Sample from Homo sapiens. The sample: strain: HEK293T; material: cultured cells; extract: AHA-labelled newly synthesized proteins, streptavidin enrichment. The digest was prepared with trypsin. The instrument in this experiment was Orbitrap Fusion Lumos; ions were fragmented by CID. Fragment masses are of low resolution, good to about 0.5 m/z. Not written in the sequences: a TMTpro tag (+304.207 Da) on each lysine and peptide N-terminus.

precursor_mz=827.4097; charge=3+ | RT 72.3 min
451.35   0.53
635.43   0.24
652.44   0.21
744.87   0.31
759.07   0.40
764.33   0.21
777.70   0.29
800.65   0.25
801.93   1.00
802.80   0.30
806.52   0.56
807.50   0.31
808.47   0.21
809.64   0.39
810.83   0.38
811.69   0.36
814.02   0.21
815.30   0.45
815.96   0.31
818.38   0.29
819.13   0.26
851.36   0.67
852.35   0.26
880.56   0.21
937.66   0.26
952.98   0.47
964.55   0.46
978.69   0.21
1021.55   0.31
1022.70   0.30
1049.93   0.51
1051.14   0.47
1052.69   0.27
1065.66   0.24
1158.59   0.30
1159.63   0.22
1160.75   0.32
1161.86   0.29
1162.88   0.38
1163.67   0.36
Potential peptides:
1) VFSWLQQEGHLSEEEMAR	90%
Modifications: only the fixed ones
Elemental formula: C103[13C]7H167N27[15N]2O34S
Calculated mass: 2479.2126 Da
Precursor error: -2.2 ppm
Explained intensity: 32%
Bond coverage: 8 of 17
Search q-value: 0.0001
Precursor neutral mass: 2479.207 Da
Fragment assignments: y5+ = 635.43; b10++ = 759.07; y6+ = 764.33; b4-H2O+ or b11-H2O++ = 806.52; b11++ = 815.30; y7+ = 851.36; y7+ M+1 = 852.35; b5+ = 937.66; y8+ = 964.55; b15++ = 1052.69; b6+ = 1065.66; y10+ = 1158.59; y10+ M+1 = 1159.63